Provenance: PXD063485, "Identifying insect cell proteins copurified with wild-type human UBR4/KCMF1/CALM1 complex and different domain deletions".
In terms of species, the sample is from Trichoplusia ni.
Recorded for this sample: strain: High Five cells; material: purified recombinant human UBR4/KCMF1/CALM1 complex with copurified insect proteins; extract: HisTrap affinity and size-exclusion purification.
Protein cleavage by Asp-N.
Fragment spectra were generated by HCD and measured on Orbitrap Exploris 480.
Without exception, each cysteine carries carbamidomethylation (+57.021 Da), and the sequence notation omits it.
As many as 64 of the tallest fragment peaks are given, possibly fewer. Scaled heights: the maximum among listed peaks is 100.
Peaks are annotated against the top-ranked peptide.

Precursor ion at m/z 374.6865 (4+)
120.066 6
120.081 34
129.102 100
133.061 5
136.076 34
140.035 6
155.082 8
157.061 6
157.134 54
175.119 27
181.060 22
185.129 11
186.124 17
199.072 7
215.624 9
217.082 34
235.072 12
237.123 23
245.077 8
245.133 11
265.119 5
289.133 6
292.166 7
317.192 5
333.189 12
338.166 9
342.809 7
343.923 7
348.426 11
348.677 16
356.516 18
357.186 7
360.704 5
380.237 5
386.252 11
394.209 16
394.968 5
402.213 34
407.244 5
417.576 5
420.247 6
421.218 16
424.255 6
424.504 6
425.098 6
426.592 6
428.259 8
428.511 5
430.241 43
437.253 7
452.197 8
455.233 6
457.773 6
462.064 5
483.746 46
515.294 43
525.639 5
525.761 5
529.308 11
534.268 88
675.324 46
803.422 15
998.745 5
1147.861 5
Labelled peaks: 175.119 is y(1); 515.294 is y(4); 675.324 is y(5); 338.166 is y(5)(2+); 803.422 is y(6); 402.213 is y(6)(2+); 483.746 is y(7)(2+); 534.268 is y(8)(2+); 356.516 is y(8)(3+); 394.209 is y(9)(3+); 245.077 is b(2); 525.761 is y(8)-17(2+); 217.082 is a(2); 157.134 is int AI-28; 185.129 is int AI; 237.123 is int TY-28; 265.119 is int TY; 289.133 is int KC; 292.166 is int YK; 452.197 is int YKC; 136.076 is Imm-Y
Putative IDs:
1. DEAITYKCPKDR 0.99
Calculated monoisotopic mass: 1494.7137 Da
Mass error: +2.1 ppm
Share of listed intensity explained: 52%
Bond coverage: 8 of 11
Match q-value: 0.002
Measured neutral mass: 1494.717 Da
Termini: one end was not made by the enzyme